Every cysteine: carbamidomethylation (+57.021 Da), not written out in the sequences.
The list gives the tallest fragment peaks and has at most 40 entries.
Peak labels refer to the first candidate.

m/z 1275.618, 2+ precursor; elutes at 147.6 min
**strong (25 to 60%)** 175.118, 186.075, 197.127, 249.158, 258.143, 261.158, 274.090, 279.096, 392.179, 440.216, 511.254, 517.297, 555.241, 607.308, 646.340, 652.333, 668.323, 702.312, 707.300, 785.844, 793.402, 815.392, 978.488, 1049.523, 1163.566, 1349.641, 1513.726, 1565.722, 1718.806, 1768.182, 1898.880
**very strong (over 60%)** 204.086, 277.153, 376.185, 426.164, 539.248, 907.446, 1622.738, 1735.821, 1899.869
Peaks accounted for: y14+ at 1622.74, b3+ at 376.19, internal FDY at 426.16, b4+ at 539.25, y15+ at 1735.82, y7+ at 907.45, y16+ M+1 at 1899.87, internal YL at 277.15, internal DYL at 392.18, y10+ at 1163.57, y11+ at 1349.64, b5+ at 652.33, y8+ at 978.49, y16+ at 1898.88, y9+ at 1049.52, y2-NH3+ at 258.14, y5+ at 646.34, y4+ at 517.30, y13+ at 1565.72, a4+ at 511.25, internal YL-CO at 249.16, b2+ at 261.16, y15-NH3+ at 1718.81, internal DYLY at 555.24, y6+ at 793.40, b6+ at 815.39, internal YLY at 440.22, internal DY at 279.10
Ranking:
1) IFDYLYLGSEWNAANFEELQK (prob. 99%)
Formula: C120H168N26O36 | Theoretical neutral mass: 2549.2115 Da | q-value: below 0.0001 | Protein: protein-serine/threonine phosphatase (SSH3, A0A671WYH6) | Residues: 302-322 | Measured neutral mass: 2549.221 Da | Order not fixed by the main ion series: I1-F2, S9-E10, E18-K21

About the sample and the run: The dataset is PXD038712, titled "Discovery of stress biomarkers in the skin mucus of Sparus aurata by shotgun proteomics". organism=Sparus aurata. Sample conditions: material: skin mucus; treatment: hypoxia. Digestion of the proteins employed trypsin. Which instrument? Q Exactive.